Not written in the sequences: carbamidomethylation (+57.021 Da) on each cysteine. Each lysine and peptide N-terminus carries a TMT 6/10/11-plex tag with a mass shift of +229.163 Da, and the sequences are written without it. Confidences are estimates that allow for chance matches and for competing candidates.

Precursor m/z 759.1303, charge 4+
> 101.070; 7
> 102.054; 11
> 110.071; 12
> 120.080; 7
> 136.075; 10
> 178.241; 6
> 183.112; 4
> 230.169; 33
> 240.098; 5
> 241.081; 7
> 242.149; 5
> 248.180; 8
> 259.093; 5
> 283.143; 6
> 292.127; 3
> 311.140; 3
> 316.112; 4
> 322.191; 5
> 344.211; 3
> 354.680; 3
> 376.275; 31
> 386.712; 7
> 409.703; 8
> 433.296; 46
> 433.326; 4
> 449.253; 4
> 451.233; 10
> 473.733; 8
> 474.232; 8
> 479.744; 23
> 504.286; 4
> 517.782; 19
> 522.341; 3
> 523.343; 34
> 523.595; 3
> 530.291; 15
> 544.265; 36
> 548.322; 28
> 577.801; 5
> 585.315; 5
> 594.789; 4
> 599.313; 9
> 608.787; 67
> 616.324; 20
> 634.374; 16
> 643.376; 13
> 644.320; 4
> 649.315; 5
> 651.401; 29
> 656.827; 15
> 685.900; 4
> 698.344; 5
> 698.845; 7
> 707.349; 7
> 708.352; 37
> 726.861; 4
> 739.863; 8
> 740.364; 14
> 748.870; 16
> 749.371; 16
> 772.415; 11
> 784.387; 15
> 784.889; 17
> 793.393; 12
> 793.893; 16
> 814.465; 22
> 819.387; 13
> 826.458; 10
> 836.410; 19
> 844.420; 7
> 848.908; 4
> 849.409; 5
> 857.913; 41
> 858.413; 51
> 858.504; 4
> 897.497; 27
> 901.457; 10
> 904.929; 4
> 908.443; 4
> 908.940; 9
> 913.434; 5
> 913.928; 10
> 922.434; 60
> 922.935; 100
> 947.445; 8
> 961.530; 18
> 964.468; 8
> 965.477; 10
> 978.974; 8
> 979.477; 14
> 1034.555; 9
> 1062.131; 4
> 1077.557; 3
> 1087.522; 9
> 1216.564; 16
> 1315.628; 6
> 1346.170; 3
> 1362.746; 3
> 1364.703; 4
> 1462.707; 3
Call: NASNPLAHYDTTAEEILQQCDGK
Probability: 99%
Calculated mass: 3032.4915 Da
Bonds covered: 18 of 22
Source protein: Cystathionine beta-synthase (CBS, A0ABI7ZK01)
Residues: 464-486
Species: Felis catus
Precursor neutral mass: 3032.492 Da
Assigned peaks: y(1) 376.28; y(2) 433.30; y(3) 548.32; y(4) 708.35; y(4)++ 354.68; y(5) 836.41; y(6) 964.47; y(7) 1077.56; b(1) 344.21; b(4) 616.32; b(6) 826.46; b(7) 897.50; b(8) 1034.56; b(8)++ 517.78; b(9)++ 599.31; b(10)++ 656.83; b(11)++ 707.35; b(13)++ 793.39; b(14)++ 857.91; b(15)++ 922.43; b(16)++ 978.97; y(5)-NH3 819.39; y(5)-H2O++ 409.70; y(6)-NH3 947.45; y(6)-H2O++ 473.73; b(11)-H2O++ 698.34; b(12)-H2O++ 748.87; b(13)-H2O++ 784.39; b(14)-H2O++ 848.91; b(15)-H2O++ 913.43; b(15)-NH3++ 913.93; int EE-H2O 241.08; int LQ 242.15; int EE 259.09; immonium Q 101.07; immonium E 102.05; immonium H 110.07; immonium Y 136.08; intact tag 230.17; y(6)-H2O++ iso1 474.23; b(11)-H2O++ iso1 698.85; b(12)-H2O++ iso1 749.37; b(13)-H2O++ iso1 784.89; b(13)++ iso1 793.89; b(14)-H2O++ iso1 849.41; b(14)++ iso1 858.41; b(15)++ iso1 922.94; y(6) iso1 965.48; b(16)++ iso1 979.48

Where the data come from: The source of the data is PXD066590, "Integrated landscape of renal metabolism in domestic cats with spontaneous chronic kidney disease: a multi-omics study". Source species: Felis catus. Protein cleavage by trypsin. The experiment used Orbitrap Fusion Lumos as its mass spectrometer.